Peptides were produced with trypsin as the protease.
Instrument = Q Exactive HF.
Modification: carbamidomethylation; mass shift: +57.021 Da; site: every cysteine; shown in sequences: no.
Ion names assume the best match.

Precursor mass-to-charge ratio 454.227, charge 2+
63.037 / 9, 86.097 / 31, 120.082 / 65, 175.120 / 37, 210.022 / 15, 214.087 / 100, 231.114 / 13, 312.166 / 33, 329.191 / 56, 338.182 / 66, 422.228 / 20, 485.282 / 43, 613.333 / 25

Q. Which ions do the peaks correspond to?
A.
175.120: y1 +R
329.191: y3 +PG
485.282: y5 +GV
613.333: y6 +Q
312.166: y3-NH3
231.114: b2-CH4SO
422.228: parent-CH4SO²⁺
120.082: F immonium

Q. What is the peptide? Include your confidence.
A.
1. FM(ox)QGVPGR, 0.99

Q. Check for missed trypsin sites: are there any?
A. The peptide contains none.

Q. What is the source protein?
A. Endonuclease MutS2 (mutS2, Q04M67, Streptococcus pneumoniae), residues 474 to 481.